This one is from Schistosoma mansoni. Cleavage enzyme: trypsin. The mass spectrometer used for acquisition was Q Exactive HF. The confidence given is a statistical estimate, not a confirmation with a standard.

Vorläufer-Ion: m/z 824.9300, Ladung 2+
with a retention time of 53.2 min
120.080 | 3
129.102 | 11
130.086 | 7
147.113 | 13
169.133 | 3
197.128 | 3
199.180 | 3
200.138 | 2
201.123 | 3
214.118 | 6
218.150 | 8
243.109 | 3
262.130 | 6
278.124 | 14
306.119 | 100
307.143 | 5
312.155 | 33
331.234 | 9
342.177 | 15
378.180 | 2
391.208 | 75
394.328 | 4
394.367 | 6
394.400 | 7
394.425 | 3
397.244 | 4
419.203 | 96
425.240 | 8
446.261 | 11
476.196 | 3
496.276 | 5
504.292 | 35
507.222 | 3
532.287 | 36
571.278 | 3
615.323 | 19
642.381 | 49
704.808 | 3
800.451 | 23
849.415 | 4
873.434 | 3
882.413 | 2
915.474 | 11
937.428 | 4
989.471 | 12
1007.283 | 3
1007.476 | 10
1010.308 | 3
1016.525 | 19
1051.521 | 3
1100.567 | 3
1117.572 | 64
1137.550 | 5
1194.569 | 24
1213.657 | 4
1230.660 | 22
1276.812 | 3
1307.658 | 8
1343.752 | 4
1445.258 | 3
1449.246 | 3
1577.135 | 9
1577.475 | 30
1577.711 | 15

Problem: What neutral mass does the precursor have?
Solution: Neutral mass: 1647.845 Da; formula: (m/z − 1.00728) × 2.

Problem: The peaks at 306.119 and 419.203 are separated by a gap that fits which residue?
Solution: The spacing comes out at 113.084. That corresponds to leucine or isoleucine (L/I), residue mass 113.084.

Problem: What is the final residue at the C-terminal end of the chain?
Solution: K = lysine.

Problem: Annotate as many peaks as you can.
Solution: y(1) +K 147.113; y(2) +A 218.150; y(3) +L 331.234; y(4) +D 446.261; y(6) +PV 642.381; y(8) +GT 800.451; y(9) +D 915.474; y(10) +T 1016.525; y(11) +T 1117.572; y(12) +I 1230.660; y(13) +L 1343.752; b(3) +(-17.03)-QGH 306.119; b(4) +L 419.203; b(5) +I 532.287; b(8) +TTD 849.415; b(10) +GT 1007.476; y(1)-H2O 129.102; y(1)-NH3 130.086; y(2)-H2O 200.138; y(2)-NH3 201.123; b(6)-H2O 615.323; b(10)-H2O 989.471; a(3) 278.124; a(4) 391.208; a(5) 504.292; PV-CO internal 169.133; PV internal 197.128; PVD internal 312.155; PVDL internal 425.240; PVDLA internal 496.276

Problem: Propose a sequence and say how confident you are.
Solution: (-17.03)-QGHLITTDGTPVDLAK
ID confidence: 99%
Another precursor seems to contribute: VNQIGSLTESIEAC(+57.02)K (2+, m/z 824.91): b(2) 214.118; y(2) 307.143; b(3) 342.177; y(3) 378.180; y(4) 507.222; y(8) 937.428; y(10) 1137.550; y(11) 1194.569; y(12) 1307.658